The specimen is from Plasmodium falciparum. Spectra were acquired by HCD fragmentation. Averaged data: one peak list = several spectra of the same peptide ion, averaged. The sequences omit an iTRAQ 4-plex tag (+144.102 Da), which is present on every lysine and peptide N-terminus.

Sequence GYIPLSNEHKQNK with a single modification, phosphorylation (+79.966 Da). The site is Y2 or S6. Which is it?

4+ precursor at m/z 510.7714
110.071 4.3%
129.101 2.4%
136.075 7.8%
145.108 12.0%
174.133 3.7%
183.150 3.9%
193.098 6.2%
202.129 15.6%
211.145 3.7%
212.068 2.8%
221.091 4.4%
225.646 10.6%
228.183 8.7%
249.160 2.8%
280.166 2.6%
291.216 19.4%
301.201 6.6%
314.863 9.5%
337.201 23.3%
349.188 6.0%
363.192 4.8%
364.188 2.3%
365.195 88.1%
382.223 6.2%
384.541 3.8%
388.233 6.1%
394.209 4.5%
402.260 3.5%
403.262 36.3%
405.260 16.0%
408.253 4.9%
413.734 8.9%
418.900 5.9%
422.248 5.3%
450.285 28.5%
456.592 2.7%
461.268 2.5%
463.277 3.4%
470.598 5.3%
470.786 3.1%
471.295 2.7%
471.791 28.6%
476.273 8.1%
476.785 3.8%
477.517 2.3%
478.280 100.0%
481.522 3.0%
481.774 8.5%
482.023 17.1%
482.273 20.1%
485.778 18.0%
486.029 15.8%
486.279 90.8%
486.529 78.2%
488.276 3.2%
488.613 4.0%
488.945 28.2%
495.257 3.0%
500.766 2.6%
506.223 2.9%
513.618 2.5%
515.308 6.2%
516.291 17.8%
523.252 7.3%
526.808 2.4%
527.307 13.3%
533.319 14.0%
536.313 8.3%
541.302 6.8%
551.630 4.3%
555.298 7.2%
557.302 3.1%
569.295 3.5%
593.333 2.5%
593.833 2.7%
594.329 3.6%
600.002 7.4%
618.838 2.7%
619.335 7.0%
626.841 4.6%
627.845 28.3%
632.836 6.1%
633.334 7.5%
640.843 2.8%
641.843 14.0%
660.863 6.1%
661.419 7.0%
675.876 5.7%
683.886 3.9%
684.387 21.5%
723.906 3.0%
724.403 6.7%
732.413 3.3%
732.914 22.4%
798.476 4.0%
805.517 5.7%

It is on S6, making the peptide GYIPLS(+79.97)NEHKQNK. S6 accounts for b2 at 365.195 and b3 at 478.280, which Y2 cannot do.

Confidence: 0.99
Annotation: immonium H 110.071, immonium Y 136.075, tag ion 145.108, int(IP-CO) 183.150, b1 202.129, int(IP) 211.145, y1 291.216, y5³⁺ 314.863, a2 337.201, b2 365.195, y2-NH3 388.233, y4²⁺ 403.262, y2 405.260, a3 450.285, y5-NH3²⁺ 463.277, y5²⁺ 471.791, b3 478.280, prec-H3PO4⁴⁺ 486.279, prec-H3PO4⁴⁺+i 486.529, y3-H2O 515.308, y3-NH3 516.291, y6-H2O²⁺ 527.307, y3 533.319, y6²⁺ 536.313, b9-H3PO4²⁺ 569.295, y7²⁺ 593.333, y7²⁺+i 593.833, y7²⁺+2i 594.329, y8-H3PO4²⁺ 627.845, y9-H3PO4²⁺ 684.387, y10-H3PO4²⁺ 732.914, y4 805.517